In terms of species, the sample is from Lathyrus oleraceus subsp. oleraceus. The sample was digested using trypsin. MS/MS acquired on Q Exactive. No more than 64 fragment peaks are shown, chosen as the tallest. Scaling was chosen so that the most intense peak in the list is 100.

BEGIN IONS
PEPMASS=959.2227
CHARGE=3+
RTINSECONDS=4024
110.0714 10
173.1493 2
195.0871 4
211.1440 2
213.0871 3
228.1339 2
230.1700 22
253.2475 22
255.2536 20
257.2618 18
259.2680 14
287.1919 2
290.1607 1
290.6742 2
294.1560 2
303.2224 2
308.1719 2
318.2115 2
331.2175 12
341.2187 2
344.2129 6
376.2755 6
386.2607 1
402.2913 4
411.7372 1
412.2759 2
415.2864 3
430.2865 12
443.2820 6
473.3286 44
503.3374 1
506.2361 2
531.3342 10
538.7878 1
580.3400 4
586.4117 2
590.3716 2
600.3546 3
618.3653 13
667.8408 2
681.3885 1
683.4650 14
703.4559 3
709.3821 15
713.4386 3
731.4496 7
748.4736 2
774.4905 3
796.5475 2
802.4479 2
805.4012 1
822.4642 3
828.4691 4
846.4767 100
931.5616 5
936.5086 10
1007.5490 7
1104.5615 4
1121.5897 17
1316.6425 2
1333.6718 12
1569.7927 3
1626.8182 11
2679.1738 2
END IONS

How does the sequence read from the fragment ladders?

Given a precursor m/z of 959.2227 and a charge of 3+, the neutral mass equals 2874.646 Da.

y fragments, read from the C-terminus, starting with one water and one proton (19.018):
y1 376.2755: +357.2577 = K(+229.16)
y2 473.3286: +97.0531 = P
y3 586.4117: +113.0831 = L/I
y4 683.4650: +97.0533 = P
y5 796.5475: +113.0825 = L/I
Last y ion to whole peptide (MH+): 2079.11 = a gap (residues unknown)

b series read N-terminus first; origin at a proton (1.007):
b1 344.2129: +343.2056 = N with the terminal +229.16
b2 443.2820: +99.0691 = V
b3 580.3400: +137.0580 = H
b4 709.3821: +129.0421 = E
b5 822.4642: +113.0821 = L/I
b6 936.5086: +114.0444 = N
b7 1007.5490: +71.0404 = A
b8 1121.5897: +114.0407 = N
b10 1333.6718: +212.0821 = tentatively D + P, order unknown
b12 1569.7927: +236.1209 = tentatively H + V, order unknown
b13 1626.8182: +57.0255 = G

The complement of y 796.5475 lies 453.30 from b 1626.8182: a gap (residues unknown)

Result: (+229.16)-NVHELNAN[212.0821][236.1209]G[453.30]LPLPK(+229.16), incomplete where a mass is shown. Mass does not tell L from I, so L stands for either.

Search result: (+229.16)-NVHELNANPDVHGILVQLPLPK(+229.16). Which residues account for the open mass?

PD accounts for the 212.0821 gap (calc. 212.080).
VH accounts for the 236.1209 gap (calc. 236.127).
ILVQ accounts for the 453.30 gap (calc. 453.295).
The peptide's calculated mass is 2874.649 Da.

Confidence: 99%
Annotation: 376.2755 [y1]; 473.3286 [y2]; 586.4117 [y3]; 683.4650 [y4]; 796.5475 [y5]; 344.2129 [b1]; 443.2820 [b2]; 580.3400 [b3]; 290.6742 [b3^2]; 709.3821 [b4]; 822.4642 [b5]; 411.7372 [b5^2]; 936.5086 [b6]; 1007.5490 [b7]; 1121.5897 [b8]; 1333.6718 [b10]; 1569.7927 [b12]; 1626.8182 [b13]; 1104.5615 [b8-NH3]; 1316.6425 [b10-NH3]; 805.4012 [b13-NH3^2]; 415.2864 [a2]; 681.3885 [a4]; 294.1560 [internal VHG]; 308.1719 [internal HGI]; 341.2187 [internal LVQ]; 506.2361 [internal PDVHG]; 110.0714 [immonium H]; 230.1700 [whole tag]